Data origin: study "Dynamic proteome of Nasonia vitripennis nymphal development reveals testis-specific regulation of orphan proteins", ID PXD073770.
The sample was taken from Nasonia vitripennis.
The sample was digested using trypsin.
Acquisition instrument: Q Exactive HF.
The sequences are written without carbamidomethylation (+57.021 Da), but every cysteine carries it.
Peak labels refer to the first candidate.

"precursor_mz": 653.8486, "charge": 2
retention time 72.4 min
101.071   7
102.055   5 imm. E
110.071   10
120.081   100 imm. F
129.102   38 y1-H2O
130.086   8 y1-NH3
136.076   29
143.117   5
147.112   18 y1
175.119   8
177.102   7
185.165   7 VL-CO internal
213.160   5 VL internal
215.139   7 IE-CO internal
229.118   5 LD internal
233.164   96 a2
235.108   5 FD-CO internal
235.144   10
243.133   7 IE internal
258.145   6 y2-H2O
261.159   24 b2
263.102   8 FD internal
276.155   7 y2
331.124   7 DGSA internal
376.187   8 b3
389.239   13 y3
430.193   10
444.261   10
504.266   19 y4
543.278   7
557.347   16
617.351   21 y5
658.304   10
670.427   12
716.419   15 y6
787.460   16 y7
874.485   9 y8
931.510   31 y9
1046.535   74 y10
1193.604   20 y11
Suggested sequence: IFDGSAVLDIEK
How sure: 99%
Mods: none | Calculated monoisotopic mass: 1305.6816 Da | Error: +0.8 ppm | Explained intensity: 81% | From protein: Leukotriene A(4) hydrolase (A0A7M7G9D0) | Residues: 73-84 | Protein's organism: Nasonia vitripennis | Order taken from the database: none